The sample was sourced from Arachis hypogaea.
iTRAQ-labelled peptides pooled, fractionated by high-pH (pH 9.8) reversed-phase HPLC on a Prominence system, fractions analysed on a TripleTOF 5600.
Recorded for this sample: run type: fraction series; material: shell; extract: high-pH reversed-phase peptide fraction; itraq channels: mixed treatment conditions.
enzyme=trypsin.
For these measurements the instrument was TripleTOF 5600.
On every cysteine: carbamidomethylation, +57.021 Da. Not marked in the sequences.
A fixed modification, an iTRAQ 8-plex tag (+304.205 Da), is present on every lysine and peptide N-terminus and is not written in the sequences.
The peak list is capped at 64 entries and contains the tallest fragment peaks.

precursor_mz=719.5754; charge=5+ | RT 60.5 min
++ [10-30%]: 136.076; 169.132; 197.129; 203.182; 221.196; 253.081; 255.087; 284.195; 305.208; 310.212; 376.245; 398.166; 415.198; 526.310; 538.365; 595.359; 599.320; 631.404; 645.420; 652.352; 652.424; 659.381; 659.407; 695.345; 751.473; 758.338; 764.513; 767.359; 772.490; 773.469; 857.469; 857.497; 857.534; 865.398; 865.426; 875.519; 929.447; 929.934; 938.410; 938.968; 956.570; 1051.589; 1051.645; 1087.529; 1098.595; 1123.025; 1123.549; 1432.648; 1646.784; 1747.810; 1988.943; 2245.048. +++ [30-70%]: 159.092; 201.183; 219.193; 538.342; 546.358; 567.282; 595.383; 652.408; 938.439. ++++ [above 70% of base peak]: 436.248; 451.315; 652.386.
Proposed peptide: MMQQIDEDHTLTQLANAWLDLAVGGSK - 99%
PTMs: only the fixed ones
Calculated monoisotopic mass: 3592.8479 Da
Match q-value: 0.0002
Observed mass: 3592.841 Da
Residues the ladder does not order: Q4-H9, A15-N16, W18-A22
What each peak is: W immonium = 159.092 | internal LAV = 284.195 | intact tag = 305.208 | b1 = 436.248 | y1 = 451.315 | y2 = 538.342 | b2 = 567.282 | y3 = 595.383 | y4 = 652.386 | b3 = 695.345 | y5 = 751.473 | b10-H2O++ = 758.338 | b10++ = 767.359 | b12-H2O++ = 865.426 | b13-H2O++ = 929.447 | b13-NH3++ = 929.934 | b13++ = 938.439 | b16++ = 1087.529 | b17++ = 1123.025 | b9 = 1432.648 | b11 = 1646.784 | b12 = 1747.810 | b14 = 1988.943 | b17 = 2245.048